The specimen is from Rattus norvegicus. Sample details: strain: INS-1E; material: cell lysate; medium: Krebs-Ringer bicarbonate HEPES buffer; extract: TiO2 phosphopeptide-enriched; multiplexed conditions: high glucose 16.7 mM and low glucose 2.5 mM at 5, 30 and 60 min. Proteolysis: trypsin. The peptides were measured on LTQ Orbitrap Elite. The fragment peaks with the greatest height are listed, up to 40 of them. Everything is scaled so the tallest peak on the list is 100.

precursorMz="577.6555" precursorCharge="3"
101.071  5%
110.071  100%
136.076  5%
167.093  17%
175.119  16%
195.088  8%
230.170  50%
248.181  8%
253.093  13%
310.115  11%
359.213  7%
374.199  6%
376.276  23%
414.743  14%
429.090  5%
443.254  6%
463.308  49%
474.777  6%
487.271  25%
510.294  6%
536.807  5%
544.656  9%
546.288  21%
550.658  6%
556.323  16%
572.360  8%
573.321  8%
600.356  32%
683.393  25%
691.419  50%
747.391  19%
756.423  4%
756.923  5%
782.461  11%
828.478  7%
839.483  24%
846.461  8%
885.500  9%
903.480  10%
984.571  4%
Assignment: (tmt)-EQLM(ox)VGHDISK(tmt)
Reliability: confident
Other contenders: nothing close
Molecular formula: C69[13C]8H129N17[15N]2O23S; Theoretical neutral mass: 1729.9439 Da; Precursor error: +0.5 ppm; Share of listed intensity explained: 83%; Cleavages seen: 9 of 10; Protein: Secretagogin (Scgn, Q6R556); Location: 64-74; Precursor neutral mass: 1729.945 Da; Order taken from the database: D8-I9
Peak annotations:
| m/z | ion |
|---|---|
| 110.071 | immonium H |
| 691.419 | y4 |
| 230.170 | intact tag |
| 463.308 | y2 |
| 600.356 | b3 |
| 683.393 | b4-CH4SO |
| 487.271 | b2 |
| 839.483 | b6-CH4SO |
| 376.276 | y1 |
| 747.391 | b4 |
| 167.093 | internal GH-CO |
| 556.323 | prec-CH4SO+++ |
| 414.743 | y5++ |
| 253.093 | internal HD |
| 782.461 | b5-CH4SO |
| 310.115 | internal GHD |
| 903.480 | b6 |
| 885.500 | y6 |
| 195.088 | internal GH |
| 846.461 | b5 |
| 572.360 | a3 |
| 359.213 | b1 |
| 828.478 | y5 |
| 443.254 | y6++ |
| 101.071 | immonium Q |
| 984.571 | y7 |